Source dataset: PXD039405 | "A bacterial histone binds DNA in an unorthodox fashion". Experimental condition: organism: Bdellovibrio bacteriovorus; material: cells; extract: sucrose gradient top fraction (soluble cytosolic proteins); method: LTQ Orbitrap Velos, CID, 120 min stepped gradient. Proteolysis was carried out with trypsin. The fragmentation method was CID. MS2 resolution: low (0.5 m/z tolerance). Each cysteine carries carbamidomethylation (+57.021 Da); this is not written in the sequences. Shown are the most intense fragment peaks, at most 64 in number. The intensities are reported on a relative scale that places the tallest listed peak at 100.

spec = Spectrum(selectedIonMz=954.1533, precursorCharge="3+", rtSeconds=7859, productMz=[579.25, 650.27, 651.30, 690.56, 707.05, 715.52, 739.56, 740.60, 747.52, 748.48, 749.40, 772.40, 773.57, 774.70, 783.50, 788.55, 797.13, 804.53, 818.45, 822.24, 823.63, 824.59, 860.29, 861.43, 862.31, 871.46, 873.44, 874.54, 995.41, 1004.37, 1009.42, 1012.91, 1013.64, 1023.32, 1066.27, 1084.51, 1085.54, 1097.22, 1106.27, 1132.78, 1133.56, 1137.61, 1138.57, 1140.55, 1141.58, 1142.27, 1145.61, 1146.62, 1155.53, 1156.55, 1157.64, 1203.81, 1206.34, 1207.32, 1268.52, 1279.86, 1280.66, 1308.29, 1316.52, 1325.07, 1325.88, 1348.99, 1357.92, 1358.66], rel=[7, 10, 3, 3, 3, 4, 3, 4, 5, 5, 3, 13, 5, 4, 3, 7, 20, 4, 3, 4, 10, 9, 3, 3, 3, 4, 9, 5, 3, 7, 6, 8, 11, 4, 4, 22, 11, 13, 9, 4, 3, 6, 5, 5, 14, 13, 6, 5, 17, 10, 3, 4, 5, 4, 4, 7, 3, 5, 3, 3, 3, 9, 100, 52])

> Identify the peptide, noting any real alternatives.
VLELDPNHVQGLNYLAFTWAEM[Oxidation]GVK 99%

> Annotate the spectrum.
579.25,y5
650.27,y6
651.30,y6 13C
715.52,b13^2+
797.13,b14^2+
1084.51,y9
1085.54,y9 13C
1097.22,b19-H2O^2+
1106.27,b19^2+
1141.58,b20^2+
1145.61,b10
1146.62,b10 13C
1155.53,y10
1156.55,y10 13C
1268.52,y11
1308.29,b23^2+
1348.99,b24-H2O^2+ or b24-NH3^2+
1357.92,b24^2+

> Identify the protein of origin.
Uncharacterized protein (B9G79_17195, A0A1Z3NCH7, Bdellovibrio bacteriovorus), residues 478 to 502.

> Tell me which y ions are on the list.
y5, y6, y9, y10 and y11.